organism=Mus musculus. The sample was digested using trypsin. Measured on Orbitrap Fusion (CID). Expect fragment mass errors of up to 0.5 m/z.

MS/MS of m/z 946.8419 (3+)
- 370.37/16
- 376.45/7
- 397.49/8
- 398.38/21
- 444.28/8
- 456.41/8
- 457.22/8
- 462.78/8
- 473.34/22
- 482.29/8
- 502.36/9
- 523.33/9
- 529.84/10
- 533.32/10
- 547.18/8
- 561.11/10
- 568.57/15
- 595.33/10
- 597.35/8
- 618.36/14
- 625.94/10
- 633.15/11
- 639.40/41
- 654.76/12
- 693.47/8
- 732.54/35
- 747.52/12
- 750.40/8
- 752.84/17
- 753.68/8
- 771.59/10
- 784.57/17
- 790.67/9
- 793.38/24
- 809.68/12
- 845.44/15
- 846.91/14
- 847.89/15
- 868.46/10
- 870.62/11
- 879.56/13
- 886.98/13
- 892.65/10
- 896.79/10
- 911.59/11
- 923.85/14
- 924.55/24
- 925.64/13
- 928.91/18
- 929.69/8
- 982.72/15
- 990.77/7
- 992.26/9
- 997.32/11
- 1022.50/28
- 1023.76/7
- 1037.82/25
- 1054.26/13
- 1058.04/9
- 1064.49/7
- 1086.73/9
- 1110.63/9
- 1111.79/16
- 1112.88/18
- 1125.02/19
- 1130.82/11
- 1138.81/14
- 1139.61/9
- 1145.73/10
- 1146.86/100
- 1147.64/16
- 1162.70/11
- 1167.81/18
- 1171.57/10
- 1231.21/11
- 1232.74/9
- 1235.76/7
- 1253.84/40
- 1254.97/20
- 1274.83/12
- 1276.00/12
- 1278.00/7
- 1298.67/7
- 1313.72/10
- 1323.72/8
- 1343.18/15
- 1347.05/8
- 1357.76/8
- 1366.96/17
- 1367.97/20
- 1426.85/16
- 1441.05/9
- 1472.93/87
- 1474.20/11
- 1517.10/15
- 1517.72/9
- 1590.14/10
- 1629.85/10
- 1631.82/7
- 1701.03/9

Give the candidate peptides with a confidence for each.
{"(+229.16)-PAVAALGDLTDLPTYEHIQAALSSR": 0.99}

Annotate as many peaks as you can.
a(2) at 370.37, b(2) at 398.38, y(4)-H2O at 444.28, y(5) at 533.32, b(4) at 568.57, b(5) or y(17)+++ at 639.40, y(7) at 732.54, b(7) at 809.68, y(8) at 845.44, b(8) at 924.55, b(8) isotope at 925.64, y(9) at 982.72, b(9) at 1037.82, b(18)++ at 1054.26, y(10) at 1111.79, b(10) at 1138.81, b(11)-H2O at 1235.76, b(11) at 1253.84, b(11) isotope at 1254.97, y(11) at 1274.83, y(11) isotope at 1276.00, b(24)-H2O++ at 1323.72, y(12)-H2O at 1357.76, b(12) at 1366.96, y(13) at 1472.93, y(15) at 1701.03

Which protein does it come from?
Mitochondrial-processing peptidase subunit alpha (Pmpca, Q9DC61), residues 488 to 512.